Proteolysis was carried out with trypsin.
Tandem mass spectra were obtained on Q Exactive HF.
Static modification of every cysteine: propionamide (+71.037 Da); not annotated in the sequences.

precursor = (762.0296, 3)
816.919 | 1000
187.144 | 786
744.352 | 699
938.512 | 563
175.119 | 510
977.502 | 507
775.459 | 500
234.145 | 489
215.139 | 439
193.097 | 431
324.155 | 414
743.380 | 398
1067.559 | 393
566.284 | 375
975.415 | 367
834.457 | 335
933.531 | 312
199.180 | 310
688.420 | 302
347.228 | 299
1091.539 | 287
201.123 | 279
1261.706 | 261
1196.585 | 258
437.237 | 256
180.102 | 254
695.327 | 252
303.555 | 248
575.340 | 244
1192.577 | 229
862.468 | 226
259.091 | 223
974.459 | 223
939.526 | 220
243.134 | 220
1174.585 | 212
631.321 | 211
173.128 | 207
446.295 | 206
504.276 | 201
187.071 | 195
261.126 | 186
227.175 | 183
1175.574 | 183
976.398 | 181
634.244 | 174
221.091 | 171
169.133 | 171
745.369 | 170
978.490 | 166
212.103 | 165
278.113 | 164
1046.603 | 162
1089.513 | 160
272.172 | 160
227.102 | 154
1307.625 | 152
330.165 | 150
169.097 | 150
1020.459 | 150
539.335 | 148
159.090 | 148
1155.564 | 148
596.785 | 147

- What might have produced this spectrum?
  GYGESSAPPEIEEYSLEVLSK, probability 90%

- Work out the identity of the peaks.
  193.097 is a2 | 215.139 is y4-NH3^2 | 221.091 is b2 | 234.145 is y2 | 278.113 is b3 | 324.155 is int(PPE) | 330.165 is int(SLE) | 347.228 is y3 | 437.237 is int(PPEI) | 446.295 is y4 | 566.284 is int(PPEIE) | 575.340 is y5 | 634.244 is b7-H2O | 688.420 is y6 | 695.327 is int(PPEIEE) | 775.459 is y7 | 816.919 is y14^2 | 938.512 is y8 | 975.415 is b10 | 1067.559 is y9 | 1196.585 is y10

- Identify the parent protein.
  Epoxide hydrolase 2 (EPHX2, F6QS88), residues 321 to 341.